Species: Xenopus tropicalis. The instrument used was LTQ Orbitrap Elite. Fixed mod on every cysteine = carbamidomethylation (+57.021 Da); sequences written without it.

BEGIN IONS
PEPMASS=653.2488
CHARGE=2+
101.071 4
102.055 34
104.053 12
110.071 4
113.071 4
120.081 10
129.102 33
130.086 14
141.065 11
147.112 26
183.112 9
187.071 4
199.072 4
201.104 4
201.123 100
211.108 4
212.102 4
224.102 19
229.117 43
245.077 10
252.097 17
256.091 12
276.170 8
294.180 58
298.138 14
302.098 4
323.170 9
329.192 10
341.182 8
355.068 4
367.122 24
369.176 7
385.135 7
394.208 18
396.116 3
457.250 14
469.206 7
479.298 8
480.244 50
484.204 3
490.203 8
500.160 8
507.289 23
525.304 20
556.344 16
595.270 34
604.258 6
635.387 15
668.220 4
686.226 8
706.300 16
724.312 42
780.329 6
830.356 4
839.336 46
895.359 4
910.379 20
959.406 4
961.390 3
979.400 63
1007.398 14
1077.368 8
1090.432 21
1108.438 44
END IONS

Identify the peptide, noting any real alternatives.
VES[Phospho]ADEDGEFK, 0.99

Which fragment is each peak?
imm E at 102.055, imm F at 120.081, y1-H2O at 129.102, y1-NH3 at 130.086, y1 at 147.112, internal AD at 187.071, a2 at 201.123, b2-H2O at 211.108, b2 at 229.117, internal DE at 245.077, y2-H2O at 276.170, y2 at 294.180, y5++ at 298.138, internal EDG at 302.098, b4-H3PO4 at 369.176, b3 at 396.116, y4 at 480.244, b5-H3PO4 at 484.204, y9-H3PO4++ at 490.203, y5 at 595.270, prec-H3PO4++ at 604.258, y6-H2O at 706.300, y6 at 724.312, y7 at 839.336, y8 at 910.379, y9-H3PO4 at 979.400, y9 at 1077.368, y10-H3PO4 at 1108.438

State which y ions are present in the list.
y1, y2, y4, y5, y6, y7, y8 and y9.

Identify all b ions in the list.
b2 and b3.

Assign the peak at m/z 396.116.
What appears at m/z 396.116 is b3, namely the first 3 residues (VES), charge 1+.